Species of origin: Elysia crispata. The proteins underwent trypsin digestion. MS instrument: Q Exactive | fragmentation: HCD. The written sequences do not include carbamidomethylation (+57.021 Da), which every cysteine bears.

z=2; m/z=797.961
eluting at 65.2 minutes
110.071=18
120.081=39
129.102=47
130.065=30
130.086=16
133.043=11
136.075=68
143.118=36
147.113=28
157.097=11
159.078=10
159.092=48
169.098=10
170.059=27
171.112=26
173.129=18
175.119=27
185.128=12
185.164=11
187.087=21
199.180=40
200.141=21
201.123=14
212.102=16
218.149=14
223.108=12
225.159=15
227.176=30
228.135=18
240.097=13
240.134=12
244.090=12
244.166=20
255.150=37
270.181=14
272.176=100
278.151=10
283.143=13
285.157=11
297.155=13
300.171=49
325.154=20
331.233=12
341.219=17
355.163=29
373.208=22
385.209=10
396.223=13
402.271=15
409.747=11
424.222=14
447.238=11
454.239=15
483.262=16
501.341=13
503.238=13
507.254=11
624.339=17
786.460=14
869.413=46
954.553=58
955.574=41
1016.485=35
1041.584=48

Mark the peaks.
954.55 = y10, 1041.58 = y11, 129.10 = y1-H2O, 143.12 = a2, 355.16 = int. PAAD, 147.11 = y1, 171.11 = b2, 624.34 = b7-NH3, 130.09 = y1-NH3, 402.27 = y4, 218.15 = y2, 270.18 = b3, 786.46 = y8, 201.12 = y2-NH3, 424.22 = b5-NH3, 501.34 = y5, 240.13 = int. PAA, 331.23 = y3, 285.16 = int. GNL, 385.21 = int. ADVV

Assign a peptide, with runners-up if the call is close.
GIVGNLSPAADVVALAK
Match confidence: firm, 99%

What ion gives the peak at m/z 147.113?
Ion: y1. m/z: 147.113. Corresponds to the last residue (K), charge 1+.

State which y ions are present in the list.
y1, y2, y3, y4, y5, y8, y10 and y11.

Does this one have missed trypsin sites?
Missed cleavages: none.